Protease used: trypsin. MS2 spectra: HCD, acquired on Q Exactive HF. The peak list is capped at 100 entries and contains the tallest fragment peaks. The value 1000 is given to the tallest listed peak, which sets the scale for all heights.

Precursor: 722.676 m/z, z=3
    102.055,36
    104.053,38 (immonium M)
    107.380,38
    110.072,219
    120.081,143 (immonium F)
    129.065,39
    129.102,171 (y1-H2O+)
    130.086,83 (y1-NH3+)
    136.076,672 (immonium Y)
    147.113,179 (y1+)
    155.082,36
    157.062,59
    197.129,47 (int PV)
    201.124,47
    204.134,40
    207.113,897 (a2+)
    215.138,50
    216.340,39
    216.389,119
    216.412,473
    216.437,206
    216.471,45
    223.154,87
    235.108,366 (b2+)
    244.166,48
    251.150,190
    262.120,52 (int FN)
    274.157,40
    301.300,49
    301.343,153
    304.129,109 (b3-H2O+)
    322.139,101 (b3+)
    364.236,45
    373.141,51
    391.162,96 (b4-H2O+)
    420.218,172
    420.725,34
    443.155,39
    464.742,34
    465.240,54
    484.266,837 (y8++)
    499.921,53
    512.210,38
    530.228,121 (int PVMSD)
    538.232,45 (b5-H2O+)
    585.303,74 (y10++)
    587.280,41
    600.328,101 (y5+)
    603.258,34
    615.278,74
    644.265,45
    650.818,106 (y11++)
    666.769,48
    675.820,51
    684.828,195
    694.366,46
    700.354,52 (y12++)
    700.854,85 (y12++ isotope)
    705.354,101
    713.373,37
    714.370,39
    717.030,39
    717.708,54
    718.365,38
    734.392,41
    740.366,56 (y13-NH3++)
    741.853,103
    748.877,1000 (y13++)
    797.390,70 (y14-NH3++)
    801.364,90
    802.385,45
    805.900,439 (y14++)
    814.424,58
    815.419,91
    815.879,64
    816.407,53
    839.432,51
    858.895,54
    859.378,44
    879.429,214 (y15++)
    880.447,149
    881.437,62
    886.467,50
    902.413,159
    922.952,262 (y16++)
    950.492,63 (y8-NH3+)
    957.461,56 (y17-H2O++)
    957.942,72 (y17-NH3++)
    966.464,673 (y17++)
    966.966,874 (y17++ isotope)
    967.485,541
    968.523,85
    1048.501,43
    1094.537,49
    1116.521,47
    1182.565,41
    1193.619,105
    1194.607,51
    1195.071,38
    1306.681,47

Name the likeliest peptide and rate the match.
AYSSFNPVMSDPNRPPCRK
Certainty: almost certain

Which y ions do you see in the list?
y1, y5, y8, y10, y11, y12, y13, y14, y15, y16 and y17.

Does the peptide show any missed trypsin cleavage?
The sequence shows 1: after R18.

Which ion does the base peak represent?
It is y13++ at m/z 748.877: the last 13 residues (PVMSDPNRPPCRK), charge 2+.

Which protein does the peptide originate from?
Carboxypeptidase E (Cpe, Q00493), residues 284 to 302.